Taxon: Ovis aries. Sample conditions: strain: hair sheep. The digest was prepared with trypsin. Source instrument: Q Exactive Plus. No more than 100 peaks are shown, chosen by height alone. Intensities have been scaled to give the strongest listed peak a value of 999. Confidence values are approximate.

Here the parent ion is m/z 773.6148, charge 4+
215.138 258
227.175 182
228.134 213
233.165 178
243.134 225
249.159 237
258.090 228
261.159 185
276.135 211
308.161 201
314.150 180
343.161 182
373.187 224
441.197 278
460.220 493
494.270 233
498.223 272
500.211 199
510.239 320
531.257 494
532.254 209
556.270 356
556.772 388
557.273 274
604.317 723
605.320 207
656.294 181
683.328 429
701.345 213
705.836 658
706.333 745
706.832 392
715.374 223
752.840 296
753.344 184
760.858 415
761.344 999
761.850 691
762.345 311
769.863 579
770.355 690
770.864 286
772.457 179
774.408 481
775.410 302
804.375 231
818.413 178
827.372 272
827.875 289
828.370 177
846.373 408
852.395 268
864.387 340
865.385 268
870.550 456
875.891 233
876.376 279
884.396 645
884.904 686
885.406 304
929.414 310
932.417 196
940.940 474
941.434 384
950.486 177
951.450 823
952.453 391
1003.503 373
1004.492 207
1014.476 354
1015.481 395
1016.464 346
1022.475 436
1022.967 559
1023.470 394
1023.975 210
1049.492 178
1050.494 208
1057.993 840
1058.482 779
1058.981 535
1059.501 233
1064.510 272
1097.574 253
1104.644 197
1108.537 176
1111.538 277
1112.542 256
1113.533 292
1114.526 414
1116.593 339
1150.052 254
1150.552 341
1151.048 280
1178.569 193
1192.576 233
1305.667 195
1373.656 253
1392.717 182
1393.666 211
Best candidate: EGFPSFQAIAYLNDQPFFHYDSEGRR
P(correct): 99%
Explained intensity: 45% | Order not fixed by the main ion series: E1-Q7, P16-F18, H19-D21, S22-R26
Annotation: 604.317 [y5], 510.239 [y8^2], 705.836 [y11^2], 769.863 [y12^2], 827.372 [y13^2], 884.396 [y14^2], 940.940 [y15^2], 1022.475 [y16^2], 1057.993 [y17^2], 1114.526 [y18^2], 1150.052 [y19^2], 864.387 [b8], 701.345 [y6-H2O], 760.858 [y12-H2O^2], 761.344 [y12-NH3^2], 875.891 [y14-NH3^2], 932.417 [y15-NH3^2], 1049.492 [y17-NH3^2], 500.211 [b5-H2O], 846.373 [b8-H2O], 343.161 [LND internal], 373.187 [QPF internal], 460.220 [PSFQ internal], 531.257 [PSFQA internal], 605.320 [y5 13C], 706.333 [y11^2 13C], 706.832 [y11^2 13C2], 761.850 [y12-NH3^2 13C], 762.345 [y12-NH3^2 13C2], 827.875 [y13^2 13C], 828.370 [y13^2 13C2], 865.385 [b8 13C], 884.904 [y14^2 13C], 885.406 [y14^2 13C2], 941.434 [y15^2 13C], 1150.552 [y19^2 13C], 1151.048 [y19^2 13C2]